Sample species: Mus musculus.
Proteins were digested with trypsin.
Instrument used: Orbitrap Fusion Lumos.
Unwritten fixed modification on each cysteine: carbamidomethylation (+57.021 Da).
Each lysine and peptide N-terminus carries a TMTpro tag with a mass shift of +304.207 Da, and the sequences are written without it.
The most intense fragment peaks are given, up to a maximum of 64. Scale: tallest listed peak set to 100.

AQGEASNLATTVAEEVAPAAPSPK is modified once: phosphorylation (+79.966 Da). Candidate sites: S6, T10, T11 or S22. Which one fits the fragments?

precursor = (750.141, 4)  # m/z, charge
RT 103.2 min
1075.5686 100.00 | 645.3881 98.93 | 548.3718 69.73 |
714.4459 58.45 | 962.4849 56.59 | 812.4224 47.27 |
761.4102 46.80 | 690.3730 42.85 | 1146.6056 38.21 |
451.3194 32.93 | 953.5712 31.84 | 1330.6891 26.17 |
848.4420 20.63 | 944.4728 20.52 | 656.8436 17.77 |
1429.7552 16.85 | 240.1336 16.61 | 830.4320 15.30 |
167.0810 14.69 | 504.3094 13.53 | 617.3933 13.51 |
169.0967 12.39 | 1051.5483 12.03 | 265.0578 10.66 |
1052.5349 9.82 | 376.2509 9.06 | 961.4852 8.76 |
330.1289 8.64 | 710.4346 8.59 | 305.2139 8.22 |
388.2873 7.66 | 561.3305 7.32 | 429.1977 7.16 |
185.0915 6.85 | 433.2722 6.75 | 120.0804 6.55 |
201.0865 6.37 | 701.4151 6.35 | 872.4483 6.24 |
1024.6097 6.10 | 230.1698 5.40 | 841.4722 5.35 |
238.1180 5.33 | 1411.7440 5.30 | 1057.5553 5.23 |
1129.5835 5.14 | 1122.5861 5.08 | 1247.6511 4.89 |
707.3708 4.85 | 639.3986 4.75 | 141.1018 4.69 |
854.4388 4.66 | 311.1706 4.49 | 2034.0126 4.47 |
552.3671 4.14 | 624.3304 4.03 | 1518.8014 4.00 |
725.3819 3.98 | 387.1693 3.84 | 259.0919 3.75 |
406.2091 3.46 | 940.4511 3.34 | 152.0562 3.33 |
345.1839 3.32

Compatible with y4 at 812.4224, y7 at 1051.5483 and y8 at 1122.5861: S22. Not compatible: T11. y4 at 812.4224, y7 at 1051.5483 and y8 at 1122.5861: consistent with S22, not with T10. The ions y4 at 812.4224, b7 at 962.4849 and b8 at 1075.5686 fit S22 and not S6. The answer is S22, corresponding to AQGEASNLATTVAEEVAPAAPS(ph)PK.

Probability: 0.99
Ions assigned: 1075.5686 -> b8 | 548.3718 -> y2 | 714.4459 -> y4-H3PO4 | 962.4849 -> b7 | 812.4224 -> y4 | 761.4102 -> b5 | 690.3730 -> b4 | 1146.6056 -> b9 | 451.3194 -> y1 | 953.5712 -> y7-H3PO4 | 1330.6891 -> b11-H2O | 848.4420 -> b6 | 944.4728 -> b7-H2O | 1429.7552 -> b12-H2O | 240.1336 -> internal APA | 830.4320 -> b6-H2O | 504.3094 -> b2 | 617.3933 -> y3-H3PO4 | 169.0967 -> internal AP | 1051.5483 -> y7 | 265.0578 -> internal PS(ph) | 376.2509 -> b1 | 330.1289 -> internal AEE | 305.2139 -> whole tag | 561.3305 -> b3 | 429.1977 -> internal VAEE | 201.0865 -> internal EA | 1024.6097 -> y8-H3PO4 | 1057.5553 -> b8-H2O | 1129.5835 -> b9-NH3 | 1122.5861 -> y8 | 1247.6511 -> b10 | 141.1018 -> internal AP-CO | 311.1706 -> internal APAA | 1518.8014 -> b13 | 259.0919 -> internal EE